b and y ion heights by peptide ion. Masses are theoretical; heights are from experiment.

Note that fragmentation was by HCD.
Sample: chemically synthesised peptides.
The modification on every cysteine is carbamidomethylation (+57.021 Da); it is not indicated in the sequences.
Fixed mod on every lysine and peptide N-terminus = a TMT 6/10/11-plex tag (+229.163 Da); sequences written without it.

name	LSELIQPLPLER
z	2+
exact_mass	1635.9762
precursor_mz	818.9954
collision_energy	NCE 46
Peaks
> 175.119	61 y1
> 304.162	7 y2
> 343.254	34 b1
> 417.246	3 y3
> 430.286	25 b2
> 514.298	27 y4
> 559.329	100 b3
> 627.382	3 y5
> 672.413	90 b4
> 724.435	20 y6
> 785.497	35 b5
> 852.494	3 y7
> 913.556	20 b6
> 965.578	6 y8
> 1078.662	8 y9
> 1207.704	2 y10
> 1294.737	6 y11
END

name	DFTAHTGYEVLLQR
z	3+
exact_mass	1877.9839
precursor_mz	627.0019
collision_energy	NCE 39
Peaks
> 175.119	28 y1
> 303.178	7 y2
> 345.197	18 b1
> 379.232	3 y6++
> 401.208	22 b5++
> 416.262	10 y3
> 451.732	15 b6++
> 480.243	11 b7++
> 492.266	12 b2
> 529.346	15 y4
> 561.775	4 b8++
> 593.313	50 b3
> 626.296	10 b9++
> 628.414	21 y5
> 664.350	100 b4
> 675.830	4 b10++
> 757.457	15 y6
> 801.409	4 b5
> 920.520	12 y7
> 977.541	33 y8
> 1078.589	26 y9
END

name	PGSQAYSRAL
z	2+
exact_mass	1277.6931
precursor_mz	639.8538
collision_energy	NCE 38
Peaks
> 132.102	17 y1
> 203.139	18 y2
> 359.240	5 y3
> 384.244	13 b2
> 446.272	12 y4
> 471.276	13 b3
> 538.788	87 b8++
> 574.307	26 b9++
> 599.335	45 b4
> 609.336	8 y5
> 670.372	100 b5
> 680.373	15 y6
> 808.431	15 y7
> 833.435	48 b6
> 895.463	9 y8
> 920.468	22 b7
> 952.485	25 y9
END

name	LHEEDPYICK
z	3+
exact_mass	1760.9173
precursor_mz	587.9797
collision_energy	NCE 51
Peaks
> 240.660	34 b2++
> 305.182	23 b3++
> 343.254	100 b1
> 369.703	12 b4++
> 376.276	33 y1
> 427.216	17 b5++
> 480.313	77 b2
> 536.306	56 y2
> 609.356	18 b3
> 649.390	14 y3
> 738.398	8 b4
> 812.454	4 y4
> 853.425	20 b5
END

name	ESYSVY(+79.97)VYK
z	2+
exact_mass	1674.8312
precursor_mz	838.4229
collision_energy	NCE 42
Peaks
> 359.213	99 b1
> 376.276	100 y1
> 446.245	76 b2
> 539.339	75 y2
> 609.308	49 b3
> 638.407	31 y3
> 696.340	77 b4
> 795.409	44 b5
> 881.437	18 y4
> 980.506	4 y5
> 1038.438	21 b6
> 1067.538	7 y6
> 1137.507	6 b7
> 1230.601	2 y7
> 1300.570	4 b8
> 1317.633	2 y8
END